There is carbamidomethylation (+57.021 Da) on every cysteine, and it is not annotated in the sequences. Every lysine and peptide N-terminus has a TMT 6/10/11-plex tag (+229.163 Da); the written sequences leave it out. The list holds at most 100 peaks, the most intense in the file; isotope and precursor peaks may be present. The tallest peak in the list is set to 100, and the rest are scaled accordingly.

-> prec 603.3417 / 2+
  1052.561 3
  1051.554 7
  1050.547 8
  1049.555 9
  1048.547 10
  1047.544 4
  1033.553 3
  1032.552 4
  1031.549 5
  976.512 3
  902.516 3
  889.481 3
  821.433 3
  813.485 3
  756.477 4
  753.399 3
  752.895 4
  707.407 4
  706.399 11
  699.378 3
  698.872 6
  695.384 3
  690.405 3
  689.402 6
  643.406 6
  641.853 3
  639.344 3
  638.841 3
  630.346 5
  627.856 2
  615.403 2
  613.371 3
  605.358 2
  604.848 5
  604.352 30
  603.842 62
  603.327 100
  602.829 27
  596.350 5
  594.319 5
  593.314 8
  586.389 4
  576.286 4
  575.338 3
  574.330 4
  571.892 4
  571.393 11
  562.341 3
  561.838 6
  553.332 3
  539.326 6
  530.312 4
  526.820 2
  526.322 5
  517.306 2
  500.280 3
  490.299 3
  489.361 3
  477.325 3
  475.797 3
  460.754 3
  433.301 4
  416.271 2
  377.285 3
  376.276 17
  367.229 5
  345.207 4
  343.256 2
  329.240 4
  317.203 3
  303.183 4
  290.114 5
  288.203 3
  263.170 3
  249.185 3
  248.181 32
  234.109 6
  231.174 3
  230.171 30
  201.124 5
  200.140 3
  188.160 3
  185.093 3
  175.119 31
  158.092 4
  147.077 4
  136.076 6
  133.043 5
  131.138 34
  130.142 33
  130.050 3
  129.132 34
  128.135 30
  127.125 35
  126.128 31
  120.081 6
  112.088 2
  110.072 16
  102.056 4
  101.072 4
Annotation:
* 102.056 = E immonium
* 112.088 = R-NH3 immonium
* 120.081 = F immonium
* 126.128 = reporter ion
* 127.125 = reporter ion
* 128.135 = reporter ion
* 129.132 = reporter ion
* 130.142 = reporter ion
* 131.138 = reporter ion
* 158.092 = y1-NH3
* 175.119 = y1
* 230.171 = whole tag
* 231.174 = whole tag isotope
* 317.203 = b1
* 500.280 = y4
* 576.286 = b3-NH3
* 593.314 = b3
* 594.319 = b3 isotope
* 613.371 = y5
* 706.399 = b4
* 707.407 = b4 isotope
* 889.481 = y7
* 902.516 = b6
Leading candidate: SFQ(deam)LPVER
Reliability: 99%
Modifications: deamidation on Q3 | Precursor error: +2.8 ppm | Bonds covered: 5 of 7

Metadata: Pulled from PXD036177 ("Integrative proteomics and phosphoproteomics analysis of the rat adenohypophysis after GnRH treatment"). Organism: Rattus norvegicus. Conditions of this sample: material: adenohypophysis; multiplexed conditions: negative control and GnRH (gonadorelin) treated. Digestion was done with trypsin. Setup: Q Exactive HF, HCD.